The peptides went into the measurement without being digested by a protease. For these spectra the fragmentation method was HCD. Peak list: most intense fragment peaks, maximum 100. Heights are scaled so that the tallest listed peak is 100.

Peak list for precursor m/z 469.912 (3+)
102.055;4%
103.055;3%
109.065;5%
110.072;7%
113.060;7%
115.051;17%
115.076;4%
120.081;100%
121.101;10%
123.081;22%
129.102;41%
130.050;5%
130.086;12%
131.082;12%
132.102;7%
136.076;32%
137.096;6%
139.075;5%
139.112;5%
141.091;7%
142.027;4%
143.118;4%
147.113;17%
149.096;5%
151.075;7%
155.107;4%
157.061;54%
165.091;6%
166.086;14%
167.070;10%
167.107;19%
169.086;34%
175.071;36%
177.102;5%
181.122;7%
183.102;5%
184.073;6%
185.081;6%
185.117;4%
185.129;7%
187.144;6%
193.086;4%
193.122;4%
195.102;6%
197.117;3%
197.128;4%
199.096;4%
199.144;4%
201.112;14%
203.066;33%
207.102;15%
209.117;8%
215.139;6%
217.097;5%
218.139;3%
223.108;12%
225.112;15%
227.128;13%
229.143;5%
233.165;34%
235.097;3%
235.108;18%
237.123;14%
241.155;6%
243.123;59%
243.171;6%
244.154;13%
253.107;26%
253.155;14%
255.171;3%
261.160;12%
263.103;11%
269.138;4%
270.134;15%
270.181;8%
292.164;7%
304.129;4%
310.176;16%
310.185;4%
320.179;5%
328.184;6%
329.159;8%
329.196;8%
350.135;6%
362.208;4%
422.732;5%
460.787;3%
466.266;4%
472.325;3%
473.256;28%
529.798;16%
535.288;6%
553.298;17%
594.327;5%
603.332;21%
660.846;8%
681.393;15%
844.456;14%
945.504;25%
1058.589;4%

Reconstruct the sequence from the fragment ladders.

The precursor at m/z 469.912 with charge 3+ has a neutral mass of 1406.714 Da.

The y ions, taken from the C-terminus, build up from water plus a proton (19.018):
y1 147.113: +128.095 = K
y2 310.176: +163.063 = Y
y? 466.266: +156.090 = a mass that would fit R, or G + V
y? 553.298: +87.032 = S
y? 681.393: +128.095 = K
y? 844.456: +163.063 = Y
y? 945.504: +101.048 = T
y? 1058.589: +113.085 = L/I
Beyond the last y ion, up to the whole peptide (MH+): 349.13 = a mass that would fit W + Y

b ladder from the N-terminus, baseline proton = 1.007:
b2 203.066: +202.059 = a mass that would fit A + M, or C + V, or D + S
b3 350.135: +147.069 = F

Combined: [gap 202.059]FLTYKS[gap 156.090]YK. These steps give only the mass of each gap. Each L may be isoleucine.

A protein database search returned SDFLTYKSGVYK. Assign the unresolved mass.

202.059 Da is SD, whose residues add up to 202.059.
156.090 Da is GV, whose residues add up to 156.090.
Its calculated mass is 1406.708 Da, and the precursor gives 1406.714.

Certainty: 99%
Fragment matches: {"120.081": "F immonium", "129.102": "y(1)-H2O", "130.086": "y(1)-NH3", "136.076": "Y immonium", "147.113": "y(1)", "175.071": "a(2)", "203.066": "b(2)", "292.164": "y(2)-H2O", "310.176": "y(2)", "350.135": "b(3)", "362.208": "internal FLT", "422.732": "y(7)++", "466.266": "y(4)", "473.256": "y(8)++", "529.798": "y(9)++", "535.288": "y(5)-H2O", "553.298": "y(5)", "594.327": "y(10)-H2O++", "603.332": "y(10)++", "660.846": "y(11)++", "681.393": "y(6)", "844.456": "y(7)", "945.504": "y(8)", "1058.589": "y(9)"}